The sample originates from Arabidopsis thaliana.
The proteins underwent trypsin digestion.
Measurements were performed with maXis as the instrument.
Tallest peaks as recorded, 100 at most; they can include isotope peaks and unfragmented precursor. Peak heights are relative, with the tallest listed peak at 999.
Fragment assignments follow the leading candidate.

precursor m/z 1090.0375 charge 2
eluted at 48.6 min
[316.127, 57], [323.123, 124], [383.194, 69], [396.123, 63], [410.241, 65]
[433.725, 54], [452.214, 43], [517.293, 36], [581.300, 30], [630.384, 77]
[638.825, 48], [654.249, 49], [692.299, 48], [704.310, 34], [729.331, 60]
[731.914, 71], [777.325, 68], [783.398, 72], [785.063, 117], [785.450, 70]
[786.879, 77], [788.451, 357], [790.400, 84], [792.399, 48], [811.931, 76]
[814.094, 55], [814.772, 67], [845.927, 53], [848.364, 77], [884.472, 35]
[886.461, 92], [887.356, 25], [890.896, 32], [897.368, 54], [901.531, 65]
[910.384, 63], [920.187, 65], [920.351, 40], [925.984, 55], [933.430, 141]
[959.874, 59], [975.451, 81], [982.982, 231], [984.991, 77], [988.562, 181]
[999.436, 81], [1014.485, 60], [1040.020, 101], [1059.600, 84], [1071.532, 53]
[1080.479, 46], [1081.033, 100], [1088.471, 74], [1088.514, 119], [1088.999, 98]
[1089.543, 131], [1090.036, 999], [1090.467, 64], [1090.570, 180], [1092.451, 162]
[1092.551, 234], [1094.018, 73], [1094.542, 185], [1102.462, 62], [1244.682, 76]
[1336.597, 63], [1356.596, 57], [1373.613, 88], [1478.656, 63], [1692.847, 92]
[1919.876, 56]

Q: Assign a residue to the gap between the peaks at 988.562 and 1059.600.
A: The gap amounts to 71.038; the matching residue is alanine (A) at residue mass 71.037.

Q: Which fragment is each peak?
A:
517.29 y4
630.38 y5
788.45 y7
901.53 y8
988.56 y9
1059.60 y10
1244.68 y12
777.33 b8
848.36 b9
1478.66 b16
1919.88 b20
383.19 b4-H2O
1102.46 b12-H2O
1373.61 b15-H2O
1081.03 precursor-H2O^2
1090.04 precursor^2

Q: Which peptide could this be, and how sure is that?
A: ELSASSDSASNAASISALEQLK
Est. probability: 0.99

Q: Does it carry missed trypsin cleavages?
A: None present.

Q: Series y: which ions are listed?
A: y4, y5, y7, y8, y9, y10 and y12.